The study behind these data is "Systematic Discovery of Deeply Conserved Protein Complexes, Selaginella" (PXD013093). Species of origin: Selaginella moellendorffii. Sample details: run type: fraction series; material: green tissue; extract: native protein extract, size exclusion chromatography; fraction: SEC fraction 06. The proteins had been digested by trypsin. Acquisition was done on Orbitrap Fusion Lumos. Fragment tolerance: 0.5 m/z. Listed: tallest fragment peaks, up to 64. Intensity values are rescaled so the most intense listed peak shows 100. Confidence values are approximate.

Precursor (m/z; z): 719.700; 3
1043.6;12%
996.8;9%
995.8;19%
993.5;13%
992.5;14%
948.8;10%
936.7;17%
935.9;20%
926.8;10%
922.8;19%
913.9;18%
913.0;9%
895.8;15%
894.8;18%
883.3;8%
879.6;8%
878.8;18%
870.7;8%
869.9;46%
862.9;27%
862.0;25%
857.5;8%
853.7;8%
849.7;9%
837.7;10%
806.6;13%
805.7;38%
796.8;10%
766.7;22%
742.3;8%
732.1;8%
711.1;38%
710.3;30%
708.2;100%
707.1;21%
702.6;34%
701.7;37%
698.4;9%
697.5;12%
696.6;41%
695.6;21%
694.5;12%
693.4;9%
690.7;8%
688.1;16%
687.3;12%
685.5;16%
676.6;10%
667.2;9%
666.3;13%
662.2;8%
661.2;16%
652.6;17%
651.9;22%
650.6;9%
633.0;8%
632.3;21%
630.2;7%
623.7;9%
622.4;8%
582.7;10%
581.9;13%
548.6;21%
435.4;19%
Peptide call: AATASPGM[Oxidation]AAM[Oxidation]VATGAAFLFLR (confidence 90%)
PTMs: oxidation on M8 and oxidation on M11 | Elemental formula: C95H153N25O28S2 | Monoisotopic mass: 2156.0758 Da | Explained intensity: 28% | Cleavages seen: 9 of 21 | Protein's organism: Selaginella moellendorffii | Observed mass: 2156.078 Da
Peaks accounted for:
y3: 435.4
y4: 548.6
b13²⁺: 581.9
b15²⁺: 661.2
b8-H2O: 685.5
y5: 695.6
b16²⁺: 696.6
b17²⁺: 732.1
y6: 766.7
b18²⁺: 805.7
y7: 837.7
y17²⁺: 878.8
y8: 894.8
b20²⁺: 935.9
y9: 995.8
y9 13C: 996.8